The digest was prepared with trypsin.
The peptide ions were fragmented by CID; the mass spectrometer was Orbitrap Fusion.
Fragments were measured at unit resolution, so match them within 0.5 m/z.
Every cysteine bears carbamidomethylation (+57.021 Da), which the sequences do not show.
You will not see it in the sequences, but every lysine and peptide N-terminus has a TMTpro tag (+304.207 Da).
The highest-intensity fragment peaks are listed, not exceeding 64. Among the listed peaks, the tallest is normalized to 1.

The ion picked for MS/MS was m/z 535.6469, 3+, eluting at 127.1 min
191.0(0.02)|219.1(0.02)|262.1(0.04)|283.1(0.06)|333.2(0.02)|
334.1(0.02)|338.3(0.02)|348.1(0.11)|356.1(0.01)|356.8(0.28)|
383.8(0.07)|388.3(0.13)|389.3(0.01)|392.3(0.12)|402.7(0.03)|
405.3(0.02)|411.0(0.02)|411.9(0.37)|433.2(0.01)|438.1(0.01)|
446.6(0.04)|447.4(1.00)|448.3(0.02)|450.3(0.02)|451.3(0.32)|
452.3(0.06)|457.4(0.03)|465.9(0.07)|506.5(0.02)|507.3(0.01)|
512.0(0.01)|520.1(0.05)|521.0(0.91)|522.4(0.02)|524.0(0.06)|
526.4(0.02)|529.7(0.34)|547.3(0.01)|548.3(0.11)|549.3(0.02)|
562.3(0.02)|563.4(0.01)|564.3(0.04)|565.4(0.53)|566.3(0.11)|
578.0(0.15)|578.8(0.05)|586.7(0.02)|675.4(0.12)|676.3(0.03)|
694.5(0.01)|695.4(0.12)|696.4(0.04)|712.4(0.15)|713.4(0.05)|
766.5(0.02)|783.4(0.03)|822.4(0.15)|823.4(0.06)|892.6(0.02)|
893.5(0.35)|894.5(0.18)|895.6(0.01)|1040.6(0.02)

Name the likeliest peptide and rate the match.
QELFAFNK
Match confidence: high, 99%
Runners-up: none close

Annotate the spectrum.
283.1 y2++ | 356.8 y3++ | 392.3 y4++ | 402.7 b4-H2O++ | 405.3 a1 | 411.9 b4++ | 447.4 b5++ | 451.3 y1 | 452.3 y1 isotope | 465.9 y5++ | 521.0 b6++ | 522.4 y6++ | 529.7 precursor-H2O+++ | 548.3 y2-NH3 | 549.3 y2-NH3 isotope | 565.4 y2 | 566.3 y2 isotope | 578.0 b7++ or y7-H2O++ | 675.4 b3 | 676.3 b3 isotope | 695.4 y3-NH3 | 696.4 y3-NH3 isotope | 712.4 y3 | 713.4 y3 isotope | 783.4 y4 | 822.4 b4 | 823.4 b4 isotope | 893.5 b5 | 894.5 b5 isotope | 1040.6 b6

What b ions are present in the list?
b3, b4, b5 and b6.

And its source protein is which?
Lethal(2) giant larvae protein homolog 1 (LLGL1, Q15334), residues 20 to 27.

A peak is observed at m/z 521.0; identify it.
The ion b6++ gives the peak at m/z 521.0; it corresponds to the first 6 residues (QELFAF), charge 2+.

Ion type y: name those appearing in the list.
y1, y2, y3, y4, y5 and y6.